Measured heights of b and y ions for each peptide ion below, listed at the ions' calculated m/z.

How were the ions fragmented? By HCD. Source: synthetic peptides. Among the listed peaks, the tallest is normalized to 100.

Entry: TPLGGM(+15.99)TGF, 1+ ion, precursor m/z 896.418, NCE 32
166.086 19 y1
199.108 60 b2
223.108 14 y2
312.192 55 b3
324.155 51 y3
369.213 65 b4
426.235 62 b5
471.191 20 y4
573.270 51 b6
585.234 21 y6
674.318 29 b7
698.318 14 y7
795.371 100 y8

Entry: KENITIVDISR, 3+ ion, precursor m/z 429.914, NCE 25
175.119 7 y1
258.145 1 b2
262.151 12 y2
293.663 11 b5++
295.169 18 y5++
351.711 5 y6++
372.188 5 b3
375.235 29 y3
485.272 19 b4
490.262 100 y4
586.320 36 b5
589.330 69 y5
699.404 58 b6
702.414 20 y6
798.472 2 b7
913.499 3 b8

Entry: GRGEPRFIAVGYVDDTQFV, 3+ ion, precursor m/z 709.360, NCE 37
118.086 11 y1
214.130 5 b2
265.155 41 y2
400.194 34 b4
457.254 4 b8++
492.772 9 b9++
542.307 9 b10++
570.817 45 b11++
652.349 74 b12++
653.348 17 b6
701.883 30 b13++
759.397 64 b14++
816.910 100 b15++
867.434 14 b16++
931.463 24 b17++

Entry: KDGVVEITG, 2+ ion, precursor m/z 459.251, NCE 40
177.087 100 y2
244.129 33 b2
290.171 1 y3
301.151 5 b3
314.669 1 b6++
400.219 20 b4
421.735 1 b8++
499.287 22 b5
628.330 40 b6
741.414 7 b7

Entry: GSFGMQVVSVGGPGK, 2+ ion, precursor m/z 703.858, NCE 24
145.061 1 b2
147.113 6 y1
204.134 1 y2
292.129 3 b3
301.187 11 y3
349.151 15 b4
358.208 14 y4
415.230 39 y5
480.191 17 b5
514.298 15 y6
529.787 6 y11++
558.298 5 y12++
601.330 75 y7
608.250 15 b6
631.832 38 y13++
675.348 5 y14++
700.399 100 y8
707.318 28 b7
799.467 76 y9
806.387 18 b8
893.419 2 b9
927.526 85 y10
992.487 5 b10
1049.508 2 b11
1058.566 21 y11
1115.588 33 y12
1262.656 2 y13

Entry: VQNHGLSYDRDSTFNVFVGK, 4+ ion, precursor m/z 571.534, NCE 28
147.113 12 y1
204.134 71 y2
225.639 7 y4++
228.134 15 b2
240.122 3 b4++
268.632 6 b5++
275.173 5 y5++
303.203 53 y3
325.174 2 b6++
405.729 2 y7++
450.271 100 y4
479.236 3 b4
491.895 2 b13+++
536.258 9 b5
549.340 34 y5
578.933 8 b15+++
635.333 7 y11++
643.300 6 b11++
647.987 12 y17+++
649.342 8 b6
663.382 44 y6
686.001 37 y18+++
686.816 15 b12++
692.846 8 y12++
728.687 38 y19+++
736.374 3 b7
737.339 81 b13++
774.378 15 y13++
810.874 50 b14++
817.894 39 y14++
867.895 97 b15++
874.436 7 y15++
902.947 22 y16++
917.429 15 b16++
971.476 9 y17++
990.964 2 b17++

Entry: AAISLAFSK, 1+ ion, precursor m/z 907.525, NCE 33
143.081 6 b2
147.113 13 y1
234.145 45 y2
256.166 25 b3
343.198 79 b4
381.213 100 y3
452.250 97 y4
456.282 36 b5
527.319 49 b6
565.334 39 y5
652.366 59 y6
674.387 10 b7
761.419 5 b8
765.451 16 y7
836.488 3 y8